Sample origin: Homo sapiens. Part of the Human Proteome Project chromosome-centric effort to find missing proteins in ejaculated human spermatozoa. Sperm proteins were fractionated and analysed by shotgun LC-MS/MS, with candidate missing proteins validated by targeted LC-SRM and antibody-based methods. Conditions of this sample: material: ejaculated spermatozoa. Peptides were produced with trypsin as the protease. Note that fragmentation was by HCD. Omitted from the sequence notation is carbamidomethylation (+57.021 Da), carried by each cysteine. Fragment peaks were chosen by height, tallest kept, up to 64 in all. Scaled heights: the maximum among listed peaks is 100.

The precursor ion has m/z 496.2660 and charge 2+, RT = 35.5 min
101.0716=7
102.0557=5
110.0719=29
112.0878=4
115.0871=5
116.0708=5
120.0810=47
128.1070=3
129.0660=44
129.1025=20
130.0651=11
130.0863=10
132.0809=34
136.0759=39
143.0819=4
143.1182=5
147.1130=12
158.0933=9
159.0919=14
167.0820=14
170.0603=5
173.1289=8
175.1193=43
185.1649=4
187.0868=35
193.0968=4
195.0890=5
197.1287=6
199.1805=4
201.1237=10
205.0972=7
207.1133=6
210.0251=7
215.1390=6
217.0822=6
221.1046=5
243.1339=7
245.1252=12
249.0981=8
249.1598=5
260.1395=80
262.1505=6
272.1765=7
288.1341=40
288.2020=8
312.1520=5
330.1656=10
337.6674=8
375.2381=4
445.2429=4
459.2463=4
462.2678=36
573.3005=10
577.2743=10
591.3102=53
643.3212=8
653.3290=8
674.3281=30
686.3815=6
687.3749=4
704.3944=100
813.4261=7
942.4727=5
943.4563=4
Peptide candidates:
1) TWIESLSR, probability 99%
Chemical formula: C44H70N12O14 | Calculated mass: 990.5134 Da | Precursor mass error: +4.0 ppm | Matched intensity: 49% | Neutral mass: 990.517 Da
Marked peaks: 102.06 imm. E, 112.09 imm. R-NH3, 158.09 y(1)-NH3, 159.09 imm. W, 173.13 internal SL-CO, 175.12 y(1), 201.12 internal SL, 215.14 internal IE-CO, 217.08 internal ES, 243.13 internal IE, 245.13 y(2)-NH3, 260.14 a(2), 262.15 y(2), 288.13 b(2), 330.17 internal IES, 375.24 y(3), 445.24 y(4)-NH3, 462.27 y(4), 573.30 y(5)-H2O, 591.31 y(5), 686.38 y(6)-H2O, 704.39 y(6)